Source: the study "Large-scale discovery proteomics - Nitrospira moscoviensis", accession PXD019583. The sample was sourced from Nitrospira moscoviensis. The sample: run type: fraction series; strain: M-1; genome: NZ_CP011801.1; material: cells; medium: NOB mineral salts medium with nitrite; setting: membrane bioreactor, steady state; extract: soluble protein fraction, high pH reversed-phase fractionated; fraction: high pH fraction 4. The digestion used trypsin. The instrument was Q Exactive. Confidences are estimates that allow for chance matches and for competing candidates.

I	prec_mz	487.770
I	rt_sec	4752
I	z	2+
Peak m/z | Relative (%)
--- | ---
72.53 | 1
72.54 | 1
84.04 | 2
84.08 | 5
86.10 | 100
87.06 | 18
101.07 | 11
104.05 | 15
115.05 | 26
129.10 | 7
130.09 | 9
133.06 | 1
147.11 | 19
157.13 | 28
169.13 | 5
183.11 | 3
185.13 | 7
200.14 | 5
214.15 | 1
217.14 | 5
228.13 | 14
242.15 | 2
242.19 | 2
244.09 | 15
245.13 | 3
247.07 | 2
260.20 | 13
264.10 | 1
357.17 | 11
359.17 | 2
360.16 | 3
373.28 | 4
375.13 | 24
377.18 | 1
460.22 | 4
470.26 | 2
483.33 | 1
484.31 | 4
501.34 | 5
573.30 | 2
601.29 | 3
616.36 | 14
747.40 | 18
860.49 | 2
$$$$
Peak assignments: y(1) at 147.11; y(2) at 260.20; y(3) at 373.28; y(4) at 501.34; y(5) at 616.36; y(6) at 747.40; y(7) at 860.49; b(1) at 115.05; b(2) at 228.13; b(3) at 359.17; y(1)-H2O at 129.10; y(1)-NH3 at 130.09; y(2)-H2O at 242.19; y(4)-H2O at 483.33; y(4)-NH3 at 484.31; a(1) at 87.06; a(2) at 200.14; int. QI-CO at 214.15; int. LM-CO at 217.14; int. QI at 242.15; int. DQ at 244.09; int. LM at 245.13; int. MD at 247.07; int. DQI at 357.17; int. LMD at 360.16; int. MDQ at 375.13; int. DQII at 470.26; imm. Q-NH3 at 84.04; imm. K-NH3 at 84.08; imm. L/I at 86.10; imm. Q at 101.07; imm. M at 104.05
Best hit: (+43.01)-ALMDQIIK (0.85)
PTMs: carbamylation on the N-terminus; Chemical formula: C42H75N11O13S; Matched intensity: 86%; Bonds covered: 7 of 7; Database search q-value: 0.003; Order not fixed by the main ion series: none